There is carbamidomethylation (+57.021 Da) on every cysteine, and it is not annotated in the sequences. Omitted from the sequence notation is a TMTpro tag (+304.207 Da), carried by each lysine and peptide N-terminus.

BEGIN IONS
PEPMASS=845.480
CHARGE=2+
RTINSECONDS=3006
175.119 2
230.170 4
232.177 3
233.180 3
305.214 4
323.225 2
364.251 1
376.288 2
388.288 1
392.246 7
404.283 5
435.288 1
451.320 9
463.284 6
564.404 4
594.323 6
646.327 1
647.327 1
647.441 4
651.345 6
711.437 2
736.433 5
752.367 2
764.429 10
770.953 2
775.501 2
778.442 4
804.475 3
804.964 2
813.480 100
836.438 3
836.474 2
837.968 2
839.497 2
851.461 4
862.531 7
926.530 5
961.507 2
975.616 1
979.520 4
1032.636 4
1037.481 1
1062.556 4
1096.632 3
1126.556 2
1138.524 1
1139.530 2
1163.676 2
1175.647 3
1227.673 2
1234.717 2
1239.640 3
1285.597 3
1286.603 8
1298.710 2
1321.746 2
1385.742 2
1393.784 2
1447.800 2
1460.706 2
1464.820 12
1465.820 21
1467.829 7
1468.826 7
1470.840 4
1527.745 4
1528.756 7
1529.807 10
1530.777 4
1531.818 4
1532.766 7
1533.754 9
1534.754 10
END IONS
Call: SAMGISQM[+15.9949]LK (99%)
Molecular formula: C60[13C]14H130N14[15N]4O21S2
Theoretical neutral mass: 1688.9450 Da
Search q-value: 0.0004
Source protein: Arginine--tRNA ligase, cytoplasmic (Rars1, Q9D0I9)
Taxon: Mus musculus
Observed mass: 1688.945 Da
Order taken from the database: none
Matched peaks: 305.214 -> whole tag | 364.251 -> a1+ | 392.246 -> b1+ | 435.288 -> a2+ | 451.320 -> y1+ | 463.284 -> b2+ | 564.404 -> y2+ | 594.323 -> b3+ | 647.441 -> y3-CH4SO+ | 651.345 -> b4+ | 711.437 -> y3+ | 736.433 -> a5+ | 764.429 -> b5+ | 775.501 -> y4-CH4SO+ | 813.480 -> p-CH4SO++ | 836.474 -> p-H2O++ | 839.497 -> y4+ | 851.461 -> b6+ | 862.531 -> y5-CH4SO+ | 926.530 -> y5+ | 961.507 -> b7-H2O+ | 975.616 -> y6-CH4SO+ | 979.520 -> b7+ | 1032.636 -> y7-CH4SO+ | 1062.556 -> b8-CH4SO+ | 1096.632 -> y7+ | 1126.556 -> b8+ | 1163.676 -> y8-CH4SO+ | 1175.647 -> b9-CH4SO+ | 1227.673 -> y8+ | 1234.717 -> y9-CH4SO+ | 1239.640 -> b9+ | 1298.710 -> y9+

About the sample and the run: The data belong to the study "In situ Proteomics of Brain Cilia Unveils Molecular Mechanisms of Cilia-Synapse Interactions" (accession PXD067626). Source organism: Mus musculus. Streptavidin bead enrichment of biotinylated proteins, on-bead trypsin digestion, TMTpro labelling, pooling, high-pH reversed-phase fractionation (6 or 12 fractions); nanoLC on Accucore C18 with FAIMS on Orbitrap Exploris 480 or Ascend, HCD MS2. Sample conditions: extract: streptavidin-enriched biotinylated proteins; fraction: fraction 11. Enzyme used for proteolysis: trypsin. The fragments were produced by HCD.